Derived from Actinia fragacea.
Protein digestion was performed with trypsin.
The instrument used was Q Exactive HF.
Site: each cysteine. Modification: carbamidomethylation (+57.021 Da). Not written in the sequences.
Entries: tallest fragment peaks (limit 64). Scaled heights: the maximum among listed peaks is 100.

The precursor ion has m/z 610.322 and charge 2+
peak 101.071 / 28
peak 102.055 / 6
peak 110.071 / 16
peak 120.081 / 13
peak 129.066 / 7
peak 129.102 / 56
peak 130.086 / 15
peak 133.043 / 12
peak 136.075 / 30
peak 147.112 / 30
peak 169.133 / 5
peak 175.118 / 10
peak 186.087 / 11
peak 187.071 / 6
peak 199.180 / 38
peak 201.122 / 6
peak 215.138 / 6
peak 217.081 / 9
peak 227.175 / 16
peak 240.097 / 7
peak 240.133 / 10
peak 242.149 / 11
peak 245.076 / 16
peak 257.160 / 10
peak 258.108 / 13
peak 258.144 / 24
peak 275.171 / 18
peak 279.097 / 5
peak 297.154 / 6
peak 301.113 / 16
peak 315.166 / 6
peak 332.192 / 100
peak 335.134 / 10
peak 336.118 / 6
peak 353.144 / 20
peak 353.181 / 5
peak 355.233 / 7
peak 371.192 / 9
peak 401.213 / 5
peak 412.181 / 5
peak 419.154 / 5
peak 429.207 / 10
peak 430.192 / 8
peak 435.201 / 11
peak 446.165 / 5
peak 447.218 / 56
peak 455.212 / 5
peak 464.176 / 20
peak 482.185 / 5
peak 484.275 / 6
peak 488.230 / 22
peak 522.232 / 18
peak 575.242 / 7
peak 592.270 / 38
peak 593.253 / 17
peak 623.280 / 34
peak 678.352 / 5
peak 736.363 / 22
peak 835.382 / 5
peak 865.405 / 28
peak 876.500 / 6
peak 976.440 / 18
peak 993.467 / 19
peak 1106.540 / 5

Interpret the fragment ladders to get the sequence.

Precursor m/z 610.322, charge 2+, neutral mass 1218.629 Da.

y series from the C-terminal end, starting value H2O + H+ (19.018):
y1 147.112: +128.094 = K
y2 275.171: +128.059 = Q
y3 435.201: +160.030 = C(+57.02)
y4 522.232: +87.031 = S
y5 623.280: +101.048 = T
y6 736.363: +113.083 = L/I
y7 865.405: +129.042 = E
y8 993.467: +128.062 = Q
y9 1106.540: +113.073 = L/I
From the final y ion to the whole peptide (MH+): 113.10 = L/I

b ions: N-terminus first, starting mass one proton (1.007):
b2 227.175: +226.168 = a gap consistent with L/I + L/I
b3 355.233: +128.058 = Q
b4 484.275: +129.042 = E

The peptide assignment is ILQEITSCQK, for which the calculated mass is 1218.628 Da. Note that the steps do not separate L from I.

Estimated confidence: confident, 99%
Annotated peaks: 147.11 y1, 275.17 y2, 435.20 y3, 522.23 y4, 623.28 y5, 736.36 y6, 865.41 y7, 993.47 y8, 1106.54 y9, 227.18 b2, 355.23 b3, 484.28 b4, 129.10 y1-H2O, 130.09 y1-NH3, 257.16 y2-H2O, 258.14 y2-NH3, 976.44 y8-NH3, 488.23 y8-H2O 2+, 199.18 a2, 353.18 int(LQE-H2O), 371.19 int(LQE), 101.07 immonium Q, 102.06 immonium E, 133.04 immonium C(cam)